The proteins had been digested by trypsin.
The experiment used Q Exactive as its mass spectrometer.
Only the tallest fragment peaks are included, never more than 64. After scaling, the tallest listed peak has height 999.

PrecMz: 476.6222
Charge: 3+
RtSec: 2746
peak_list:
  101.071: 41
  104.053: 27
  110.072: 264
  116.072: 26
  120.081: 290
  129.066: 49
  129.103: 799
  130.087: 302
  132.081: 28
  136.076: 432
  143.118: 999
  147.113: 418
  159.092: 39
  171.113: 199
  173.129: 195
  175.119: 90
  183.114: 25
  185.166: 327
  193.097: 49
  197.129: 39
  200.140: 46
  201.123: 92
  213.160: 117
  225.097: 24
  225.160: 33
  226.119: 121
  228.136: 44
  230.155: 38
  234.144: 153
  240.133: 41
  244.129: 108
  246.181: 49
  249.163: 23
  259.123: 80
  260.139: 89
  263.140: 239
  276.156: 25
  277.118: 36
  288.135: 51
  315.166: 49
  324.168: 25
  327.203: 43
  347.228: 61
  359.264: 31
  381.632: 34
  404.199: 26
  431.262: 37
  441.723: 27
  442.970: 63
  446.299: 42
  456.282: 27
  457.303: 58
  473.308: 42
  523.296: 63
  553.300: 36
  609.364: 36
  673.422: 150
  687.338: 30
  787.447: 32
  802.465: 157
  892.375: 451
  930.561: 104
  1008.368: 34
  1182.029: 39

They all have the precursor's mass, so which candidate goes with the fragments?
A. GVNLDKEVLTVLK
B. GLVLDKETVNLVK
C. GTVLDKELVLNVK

Chosen: B (GLVLDKETVNLVK).

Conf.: 99%
Peak labels:
129.103,y1-H2O
130.087,y1-NH3
143.118,a2
147.113,y1
171.113,b2
246.181,y2
315.166,int. TVN
327.203,int. VNL
359.264,y3
456.282,y4-NH3
473.308,y4
523.296,y9++
609.364,b6-NH3
673.422,y6
802.465,y7
930.561,y8